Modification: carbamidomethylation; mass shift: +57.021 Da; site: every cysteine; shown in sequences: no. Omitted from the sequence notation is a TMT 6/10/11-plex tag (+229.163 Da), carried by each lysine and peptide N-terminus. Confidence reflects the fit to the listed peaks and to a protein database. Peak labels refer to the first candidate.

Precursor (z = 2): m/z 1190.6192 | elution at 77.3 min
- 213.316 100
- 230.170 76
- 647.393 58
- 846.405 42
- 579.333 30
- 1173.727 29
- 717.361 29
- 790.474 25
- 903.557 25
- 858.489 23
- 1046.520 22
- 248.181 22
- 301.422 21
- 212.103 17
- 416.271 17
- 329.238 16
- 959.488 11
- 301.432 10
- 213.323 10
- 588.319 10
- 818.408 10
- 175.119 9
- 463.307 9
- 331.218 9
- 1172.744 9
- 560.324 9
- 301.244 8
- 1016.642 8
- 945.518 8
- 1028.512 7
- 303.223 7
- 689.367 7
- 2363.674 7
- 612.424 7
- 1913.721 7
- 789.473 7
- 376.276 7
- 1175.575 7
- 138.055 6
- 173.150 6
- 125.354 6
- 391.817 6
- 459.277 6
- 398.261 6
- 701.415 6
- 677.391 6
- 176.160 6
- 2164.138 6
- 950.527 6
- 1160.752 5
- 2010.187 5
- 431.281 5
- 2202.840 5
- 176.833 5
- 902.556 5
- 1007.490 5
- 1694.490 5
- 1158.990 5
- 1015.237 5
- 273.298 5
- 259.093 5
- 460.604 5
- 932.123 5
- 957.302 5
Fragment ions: 376.276 y1; 463.307 y2; 647.393 y4; 858.489 y6; 945.518 y7; 331.218 b1; 459.277 b2; 588.319 b3; 717.361 b4; 846.405 b5; 959.488 b6; 1046.520 b7; 1028.512 b7-H2O; 1175.575 b8-H2O; 303.223 a1; 431.281 a2; 560.324 a3; 689.367 a4; 818.408 a5; 230.170 intact tag
Call: TQEEEISFLESPNPSSK (99%)
Formula: C98[13C]8H168N22[15N]2O37; Monoisotopic mass: 2379.2211 Da; Precursor mass error: +1.1 ppm; Matched intensity: 41%; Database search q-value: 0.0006; Protein match: Protein sel-1 homolog 1 (Sel1l, Q9Z2G6); Position in protein: 82-98; Order not fixed by the main ion series: F8-E10, P12-N13, P14-S15

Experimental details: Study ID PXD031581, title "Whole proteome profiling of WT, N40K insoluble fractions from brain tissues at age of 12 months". The sample was prepared from Mus musculus. Experimental condition: run type: fraction series; material: hippocampus; time: 12 months of age; extract: RIPA-insoluble fraction (8 M urea, 2% SDS); tmt mix: wild type and N40K transgenic; fraction: 28. Cleavage enzyme: trypsin. Note that the data were acquired on Q Exactive HF with HCD fragmentation.